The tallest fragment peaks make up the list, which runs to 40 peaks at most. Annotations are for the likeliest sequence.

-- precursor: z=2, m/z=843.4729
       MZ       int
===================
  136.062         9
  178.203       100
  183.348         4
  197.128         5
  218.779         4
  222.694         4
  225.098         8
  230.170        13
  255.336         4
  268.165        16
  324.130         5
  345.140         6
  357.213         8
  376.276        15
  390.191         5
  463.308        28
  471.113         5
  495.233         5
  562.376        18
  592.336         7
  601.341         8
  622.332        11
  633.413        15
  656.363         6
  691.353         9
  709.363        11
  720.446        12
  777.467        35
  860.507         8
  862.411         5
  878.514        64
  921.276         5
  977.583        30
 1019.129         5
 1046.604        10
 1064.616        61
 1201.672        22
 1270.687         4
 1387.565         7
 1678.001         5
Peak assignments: 376.276 (y1) | 463.308 (y2) | 562.376 (y3) | 633.413 (y4) | 720.446 (y5) | 777.467 (y6) | 878.514 (y7) | 977.583 (y8) | 1064.616 (y9) | 1201.672 (y10) | 601.341 (y10++) | 357.213 (b4) | 622.332 (b6) | 709.363 (b7) | 860.507 (y7-H2O) | 1046.604 (y9-H2O) | 592.336 (y10-H2O++) | 656.363 (y11-H2O++) | 197.128 (b2-H2O) | 268.165 (b3-H2O) | 691.353 (b7-H2O) | 225.098 (int(HS)) | 230.170 (whole tag)
Matches:
* ITAAQHSVTGSAVSK(+229.16) | high, 99%
Mods: a TMT 6/10/11-plex tag on K15
Formula: C69[13C]4H125N20[15N]O24
Matched intensity: 70%
Cleavages seen: 11 of 14
Protein: Phosphatidylinositol-binding clathrin assembly protein (Picalm, Q7M6Y3)
Protein's organism: Mus musculus
Neutral mass: 1684.931 Da

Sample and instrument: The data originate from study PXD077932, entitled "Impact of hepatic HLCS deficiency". Sample species: Mus musculus. Digestion protease: trypsin. Spectra were recorded on Orbitrap Fusion Lumos using HCD fragmentation.